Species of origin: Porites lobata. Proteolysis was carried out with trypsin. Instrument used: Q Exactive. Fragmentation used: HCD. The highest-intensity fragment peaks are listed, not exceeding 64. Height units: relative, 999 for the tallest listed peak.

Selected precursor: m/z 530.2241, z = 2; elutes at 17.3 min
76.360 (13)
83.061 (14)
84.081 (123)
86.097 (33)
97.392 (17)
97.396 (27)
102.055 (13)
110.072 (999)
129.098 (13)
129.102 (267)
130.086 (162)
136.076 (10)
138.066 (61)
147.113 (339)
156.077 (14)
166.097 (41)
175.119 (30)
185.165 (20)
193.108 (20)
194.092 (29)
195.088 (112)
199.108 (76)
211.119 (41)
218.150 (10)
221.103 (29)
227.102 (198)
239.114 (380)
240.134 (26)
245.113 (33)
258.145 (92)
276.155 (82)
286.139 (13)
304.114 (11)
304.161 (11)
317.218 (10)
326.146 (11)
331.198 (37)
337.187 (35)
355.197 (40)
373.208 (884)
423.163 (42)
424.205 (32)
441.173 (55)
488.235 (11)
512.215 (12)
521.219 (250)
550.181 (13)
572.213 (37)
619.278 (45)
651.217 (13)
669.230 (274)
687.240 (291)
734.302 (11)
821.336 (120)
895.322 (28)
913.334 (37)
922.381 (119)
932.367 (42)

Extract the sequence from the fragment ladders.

Precursor (2+) at m/z 530.2241: neutral mass 1058.434 Da.

y-ion ladder, read starting at the C-terminus, from H2O plus a proton (19.018):
y1 147.113: +128.095 = K
y2 276.155: +129.042 = E
y3 373.208: +97.053 = P
y4 488.235: +115.027 = D
y5 619.278: +131.043 = M
y6 734.302: +115.024 = D
y7 821.336: +87.034 = S
y8 922.381: +101.045 = T
Step from the final y ion to the whole peptide (MH+): 137.06 = H

Reading the b ions from the N-terminus, with a proton (1.007) as the start:
b2 239.114: +238.107 = possibly H + T
b3 326.146: +87.032 = S
b4 441.173: +115.027 = D
b5 572.213: +131.040 = M
b6 687.240: +115.027 = D
b8 913.334: +226.094 = possibly E + P
MH+ - H2O - last b ion: 128.10 = K

Result: HTSDMDPEK, 1058.434 Da (calculated).

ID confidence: 99%
Fragment matches:
- immonium K-NH3, 84.081
- immonium E, 102.055
- immonium H, 110.072
- y1-H2O, 129.102
- y1-NH3, 130.086
- y1, 147.113
- internal PE-CO, 199.108
- a2, 211.119
- b2-H2O, 221.103
- internal PE, 227.102
- b2, 239.114
- y2-H2O, 258.145
- y2, 276.155
- internal TSD, 304.114
- b3, 326.146
- y3-H2O, 355.197
- y3, 373.208
- b4-H2O, 423.163
- b4, 441.173
- y4, 488.235
- prec-H2O 2+, 521.219
- b5, 572.213
- y5, 619.278
- b6-H2O, 669.230
- b6, 687.240
- y6, 734.302
- y7, 821.336
- b8-H2O, 895.322
- b8, 913.334
- y8, 922.381